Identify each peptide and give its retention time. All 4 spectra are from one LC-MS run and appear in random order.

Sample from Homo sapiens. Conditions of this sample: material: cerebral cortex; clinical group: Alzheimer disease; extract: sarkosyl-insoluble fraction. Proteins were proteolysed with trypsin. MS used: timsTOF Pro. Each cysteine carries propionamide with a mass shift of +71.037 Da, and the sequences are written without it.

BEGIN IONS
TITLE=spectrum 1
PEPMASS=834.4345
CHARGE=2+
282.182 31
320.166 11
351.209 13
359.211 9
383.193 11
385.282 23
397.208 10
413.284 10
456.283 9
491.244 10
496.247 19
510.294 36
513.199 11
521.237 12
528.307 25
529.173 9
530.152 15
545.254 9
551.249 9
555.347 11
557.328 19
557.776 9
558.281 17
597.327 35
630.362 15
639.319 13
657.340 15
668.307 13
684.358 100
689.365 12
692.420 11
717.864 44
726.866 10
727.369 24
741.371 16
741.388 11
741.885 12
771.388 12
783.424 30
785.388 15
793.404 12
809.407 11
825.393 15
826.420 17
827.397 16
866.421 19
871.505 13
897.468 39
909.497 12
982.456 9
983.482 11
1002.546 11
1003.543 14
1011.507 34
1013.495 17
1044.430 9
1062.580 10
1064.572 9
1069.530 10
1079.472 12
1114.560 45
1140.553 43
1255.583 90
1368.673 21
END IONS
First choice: VSLLDENNVSSYLSK [0.99]
Annotation:
y6	684.358
y11	1255.583
y10	1140.553
y8	897.468
y4	510.294
y5	597.327
y9	1011.507
b3-H2O	282.182
y7	783.424
b5	528.307
a4	385.282
y12	1368.673
y13(2+)	741.371
b6	657.340
b7	771.388
b4	413.284
RT: 71.3 min

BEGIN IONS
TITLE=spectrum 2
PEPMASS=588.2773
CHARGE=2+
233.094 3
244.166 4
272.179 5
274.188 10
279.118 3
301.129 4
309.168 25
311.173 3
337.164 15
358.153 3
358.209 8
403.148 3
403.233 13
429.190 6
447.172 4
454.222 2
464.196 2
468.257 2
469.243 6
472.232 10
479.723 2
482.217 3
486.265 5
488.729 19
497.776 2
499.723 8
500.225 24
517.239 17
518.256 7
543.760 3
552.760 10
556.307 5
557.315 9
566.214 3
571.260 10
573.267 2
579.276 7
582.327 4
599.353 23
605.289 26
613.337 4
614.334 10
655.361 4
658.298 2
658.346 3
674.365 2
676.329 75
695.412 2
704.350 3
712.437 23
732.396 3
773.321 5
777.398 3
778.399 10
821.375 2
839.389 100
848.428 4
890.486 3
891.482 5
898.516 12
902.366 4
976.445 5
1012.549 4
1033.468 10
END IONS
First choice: AAGHYASDEVR [0.99]
Annotation:
y7	839.389
y6	676.329
y5	605.289
a4	309.168
b5	500.225
y8(2+)	488.729
y9(2+)	517.239
b4	337.164
y3	403.233
y9	1033.468
a5	472.232
b6	571.260
y10(2+)	552.760
y2	274.188
y4	518.256
prec-H2O(2+)	579.276
int. AGHY	429.190
y8	976.445
b8	773.321
b9	902.366
int. HY	301.129
int. GHY	358.153
int. ASDE	403.148
b5-H2O	482.217
y10-H2O(2+)	543.760
y8-H2O(2+)	479.723
y7-H2O	821.375
b7	658.298
RT: 55.7 min

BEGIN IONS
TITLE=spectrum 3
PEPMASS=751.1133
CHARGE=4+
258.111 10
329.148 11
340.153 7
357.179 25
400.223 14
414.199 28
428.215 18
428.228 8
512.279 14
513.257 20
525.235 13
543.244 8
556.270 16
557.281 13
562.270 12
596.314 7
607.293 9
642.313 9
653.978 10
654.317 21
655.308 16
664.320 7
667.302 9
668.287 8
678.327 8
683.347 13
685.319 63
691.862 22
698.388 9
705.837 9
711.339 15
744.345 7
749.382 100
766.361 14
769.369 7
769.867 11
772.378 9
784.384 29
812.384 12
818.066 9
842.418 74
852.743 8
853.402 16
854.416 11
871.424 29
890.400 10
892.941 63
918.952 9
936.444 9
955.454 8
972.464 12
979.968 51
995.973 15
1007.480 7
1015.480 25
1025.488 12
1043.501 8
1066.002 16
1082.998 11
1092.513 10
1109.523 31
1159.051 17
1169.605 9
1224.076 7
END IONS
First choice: AAEGVQEVSTACTWN[Deamidated]GRPCSLSVHIDK [0.99]
Annotation:
y13(2+)	749.382
y14(2+)	842.418
y15(2+)	892.941
b7	685.319
y16(2+)	979.968
y19(2+)	1109.523
b8	784.384
b9	871.424
int. EGVQ	414.199
y17(2+)	1015.480
int. VQE	357.179
y12(2+)	691.862
b5	428.215
y20(2+)	1159.051
y18(2+)	1066.002
b6	556.270
b9-H2O	853.402
y4	512.279
b8-H2O	766.361
y12-NH3(2+)	683.347
b11-H2O	1025.488
b10	972.464
b4	329.148
int. QE	258.111
b7-H2O	667.302
y10	1169.605
y6	698.388
b7-NH3	668.287
b10-NH3	955.454
b11	1043.501
RT: 58.9 min

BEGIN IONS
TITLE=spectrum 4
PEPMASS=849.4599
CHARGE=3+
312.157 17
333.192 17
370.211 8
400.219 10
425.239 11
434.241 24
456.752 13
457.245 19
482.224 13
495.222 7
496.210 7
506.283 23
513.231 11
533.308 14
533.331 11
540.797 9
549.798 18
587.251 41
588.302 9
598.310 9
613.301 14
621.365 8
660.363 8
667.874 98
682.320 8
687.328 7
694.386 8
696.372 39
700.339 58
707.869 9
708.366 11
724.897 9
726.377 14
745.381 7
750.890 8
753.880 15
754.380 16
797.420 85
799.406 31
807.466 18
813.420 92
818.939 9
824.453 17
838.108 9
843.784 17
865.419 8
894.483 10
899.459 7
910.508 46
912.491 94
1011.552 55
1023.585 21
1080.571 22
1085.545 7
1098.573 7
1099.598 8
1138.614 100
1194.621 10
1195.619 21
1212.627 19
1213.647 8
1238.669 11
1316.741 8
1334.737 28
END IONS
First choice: SPDCIIIVVSNPVDILTYVTWK [0.99]
Annotation:
y9	1138.614
y11(2+)	667.874
b8	912.491
b7	813.420
y6	797.420
b6	700.339
b9	1011.552
y7	910.508
b5	587.251
y5	696.372
y11	1334.737
y3	434.241
b10-H2O	1080.571
y8	1023.585
b11-NH3	1195.619
b11	1212.627
prec-NH3(3+)	843.784
int. PVD	312.157
y2	333.192
y4	533.308
int. PDCII	613.301
int. PVDI	425.239
b8-H2O	894.483
b11-H2O	1194.621
int. VVSN	400.219
y12(2+)	724.897
y11-H2O	1316.741
b6-H2O	682.320
b10	1098.573
RT: 103.7 min